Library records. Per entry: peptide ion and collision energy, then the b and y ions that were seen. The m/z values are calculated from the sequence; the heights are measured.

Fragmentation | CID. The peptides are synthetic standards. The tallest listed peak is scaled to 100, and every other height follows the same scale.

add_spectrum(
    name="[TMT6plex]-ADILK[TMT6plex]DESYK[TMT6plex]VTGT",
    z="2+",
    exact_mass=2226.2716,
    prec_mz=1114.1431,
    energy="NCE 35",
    peaks=[(416.234,20,"b2"),(529.318,5,"b3"),(557.303,1,"y8^2"),(614.817,5,"y9^2"),(642.402,9,"b4"),(734.461,6,"y5"),(793.445,3,"y10^2"),(849.988,8,"y11^2"),(897.524,10,"y6"),(906.530,53,"y12^2"),(926.045,100,"b10^2"),(964.043,17,"y13^2"),(975.579,36,"b11^2"),(984.556,20,"y7"),(999.660,18,"b5"),(1026.103,27,"b12^2"),(1054.614,32,"b13^2"),(1228.626,24,"y9"),(1243.730,16,"b7"),(1330.762,4,"b8"),(1493.825,2,"b9"),(1585.884,9,"y10"),(1698.968,2,"y11"),(1812.052,4,"y12"),(1927.079,1,"y13")]
)

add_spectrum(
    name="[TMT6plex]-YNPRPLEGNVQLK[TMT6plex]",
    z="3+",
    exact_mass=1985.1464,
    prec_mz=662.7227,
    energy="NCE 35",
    peaks=[(376.276,72,"y1"),(380.719,31,"b4^2"),(393.234,19,"b1"),(485.787,6,"b6^2"),(489.360,66,"y2"),(507.276,62,"b2"),(550.309,91,"b7^2"),(565.343,6,"y8^2"),(578.819,12,"b8^2"),(613.869,6,"y9^2"),(617.418,66,"y3"),(635.841,62,"b9^2"),(685.375,25,"b10^2"),(716.487,25,"y4"),(740.446,81,"y11^2"),(749.404,100,"b11^2"),(760.430,12,"b4"),(797.467,66,"y12^2"),(805.946,41,"b12^2"),(830.530,9,"y5"),(887.551,59,"y6"),(1016.594,9,"y7"),(1099.610,3,"b7"),(1226.731,22,"y9"),(1270.674,6,"b9"),(1369.743,3,"b10")]
)

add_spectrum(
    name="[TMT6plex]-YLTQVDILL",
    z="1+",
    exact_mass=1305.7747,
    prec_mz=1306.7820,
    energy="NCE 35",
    peaks=[(393.234,3,"b1"),(506.318,6,"b2"),(607.365,7,"b3"),(735.424,21,"b4"),(834.492,23,"b5"),(949.519,100,"b6"),(1062.603,87,"b7"),(1175.687,89,"b8")]
)

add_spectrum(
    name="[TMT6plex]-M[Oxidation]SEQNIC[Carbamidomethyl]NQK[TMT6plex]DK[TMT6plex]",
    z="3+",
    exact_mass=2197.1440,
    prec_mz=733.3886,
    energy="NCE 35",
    peaks=[(376.276,71,"y1"),(377.206,15,"b1"),(424.784,5,"y3^2"),(464.238,2,"b2"),(488.813,12,"y4^2"),(491.303,13,"y2"),(545.835,14,"y5^2"),(593.280,7,"b3"),(625.850,25,"y6^2"),(682.392,22,"y7^2"),(721.339,9,"b4"),(739.414,5,"y8^2"),(803.443,26,"y9^2"),(835.382,6,"b5"),(848.561,7,"y3"),(854.432,7,"b10^2"),(867.964,23,"y10^2"),(911.480,100,"y11^2"),(948.466,5,"b6"),(976.619,5,"y4"),(1090.662,8,"y5"),(1108.496,2,"b7"),(1222.539,3,"b8"),(1250.693,4,"y6"),(1350.598,1,"b9")]
)

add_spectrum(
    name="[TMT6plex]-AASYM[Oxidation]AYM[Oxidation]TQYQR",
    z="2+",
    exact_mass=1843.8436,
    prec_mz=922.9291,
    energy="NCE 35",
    peaks=[(372.244,33,"b2"),(459.276,67,"b3"),(594.299,100,"y4"),(622.340,33,"b4"),(695.347,33,"y5"),(840.412,67,"b6"),(1003.476,33,"b7"),(1076.483,33,"y8")]
)

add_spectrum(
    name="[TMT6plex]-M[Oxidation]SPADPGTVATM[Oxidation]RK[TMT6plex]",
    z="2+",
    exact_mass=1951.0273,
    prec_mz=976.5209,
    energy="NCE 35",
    peaks=[(603.347,13,"y9^2"),(747.354,87,"b5"),(1205.687,100,"y9"),(1488.804,2,"y12"),(1575.836,2,"y13")]
)

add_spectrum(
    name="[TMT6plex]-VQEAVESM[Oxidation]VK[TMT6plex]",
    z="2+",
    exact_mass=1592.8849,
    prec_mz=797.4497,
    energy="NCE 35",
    peaks=[(329.239,25,"b1"),(376.276,50,"y1"),(586.340,50,"b3"),(657.377,25,"b4"),(709.412,25,"y4"),(756.445,100,"b5"),(838.454,25,"y5"),(885.488,50,"b6"),(1008.560,25,"y7"),(1265.661,25,"y9")]
)

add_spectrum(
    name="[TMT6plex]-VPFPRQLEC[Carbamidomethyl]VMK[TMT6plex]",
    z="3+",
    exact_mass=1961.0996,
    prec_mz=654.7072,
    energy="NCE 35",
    peaks=[(329.239,12,"b1"),(376.276,6,"y1"),(413.760,2,"b5^2"),(426.291,1,"b2"),(504.775,1,"y6^2"),(507.316,6,"y2"),(534.332,1,"b7^2"),(573.360,6,"b3"),(598.853,5,"b8^2"),(606.385,3,"y3"),(646.854,2,"y8^2"),(678.868,2,"b9^2"),(695.381,4,"y9^2"),(728.403,2,"b10^2"),(766.415,7,"y4"),(768.915,1,"y10^2"),(793.923,2,"b11^2"),(817.441,100,"y11^2"),(895.458,5,"y5"),(1008.542,1,"y6"),(1136.600,1,"y7")]
)

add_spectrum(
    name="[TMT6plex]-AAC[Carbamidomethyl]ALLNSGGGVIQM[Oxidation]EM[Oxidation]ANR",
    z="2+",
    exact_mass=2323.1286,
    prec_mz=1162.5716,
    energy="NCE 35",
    peaks=[(532.275,25,"b3"),(603.312,50,"b4"),(716.396,100,"b5"),(829.480,100,"b6"),(943.523,75,"b7"),(1030.555,50,"b8"),(1087.577,50,"b9"),(1144.598,25,"b10"),(1300.688,50,"b12"),(1381.620,25,"y13"),(1413.772,75,"b13"),(1495.663,25,"y14"),(1541.831,25,"b14")]
)

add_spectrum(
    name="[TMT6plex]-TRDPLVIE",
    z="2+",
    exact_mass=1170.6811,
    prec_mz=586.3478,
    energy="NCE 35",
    peaks=[(261.145,10,"y2"),(331.218,2,"b1"),(360.213,2,"y3"),(406.745,20,"b5^2"),(456.279,94,"b6^2"),(487.319,4,"b2"),(512.821,100,"b7^2"),(570.350,29,"y5"),(602.346,45,"b3"),(812.483,11,"b5"),(841.478,1,"y7"),(911.551,37,"b6"),(1024.635,4,"b7")]
)

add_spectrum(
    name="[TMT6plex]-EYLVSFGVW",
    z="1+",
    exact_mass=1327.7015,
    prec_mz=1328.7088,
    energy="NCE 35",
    peaks=[(522.276,14,"b2"),(635.360,32,"b3"),(734.429,48,"b4"),(821.461,25,"b5"),(968.529,16,"b6"),(1025.551,69,"b7"),(1124.619,100,"b8")]
)